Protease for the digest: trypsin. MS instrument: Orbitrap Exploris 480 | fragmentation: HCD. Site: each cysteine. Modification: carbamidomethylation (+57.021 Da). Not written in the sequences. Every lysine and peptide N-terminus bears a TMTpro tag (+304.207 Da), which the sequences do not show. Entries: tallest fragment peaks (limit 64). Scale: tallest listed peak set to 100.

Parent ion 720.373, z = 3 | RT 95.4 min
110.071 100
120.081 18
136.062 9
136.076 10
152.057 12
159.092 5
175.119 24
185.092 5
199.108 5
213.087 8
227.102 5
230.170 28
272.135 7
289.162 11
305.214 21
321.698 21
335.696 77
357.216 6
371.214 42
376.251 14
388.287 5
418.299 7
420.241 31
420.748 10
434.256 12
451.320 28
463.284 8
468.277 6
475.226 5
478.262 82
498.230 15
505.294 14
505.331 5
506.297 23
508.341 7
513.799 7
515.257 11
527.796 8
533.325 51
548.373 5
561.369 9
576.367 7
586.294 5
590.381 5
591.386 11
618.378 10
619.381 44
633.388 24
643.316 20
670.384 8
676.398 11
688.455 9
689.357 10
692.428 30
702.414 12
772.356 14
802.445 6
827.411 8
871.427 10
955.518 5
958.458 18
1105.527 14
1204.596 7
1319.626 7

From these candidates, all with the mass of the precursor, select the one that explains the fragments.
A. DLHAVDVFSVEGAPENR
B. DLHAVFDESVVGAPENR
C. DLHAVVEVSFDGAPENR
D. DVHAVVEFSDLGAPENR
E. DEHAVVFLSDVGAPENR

A, namely DLHAVDVFSVEGAPENR.

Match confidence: very high, 99%
Ion assignments: 175.119 -> y1; 289.162 -> y2; 515.257 -> y4; 586.294 -> y5; 643.316 -> y6; 772.356 -> y7; 871.427 -> y8; 958.458 -> y9; 1105.527 -> y10; 1204.596 -> y11; 1319.626 -> y12; 420.241 -> b1; 533.325 -> b2; 670.384 -> b3; 335.696 -> b3++; 371.214 -> b4++; 420.748 -> b5++; 955.518 -> b6; 478.262 -> b6++; 527.796 -> b7++; 272.135 -> y2-NH3; 498.230 -> y4-NH3; 505.331 -> a2; 199.108 -> internal PE-CO; 227.102 -> internal PE; 110.071 -> H immonium; 120.081 -> F immonium; 305.214 -> whole tag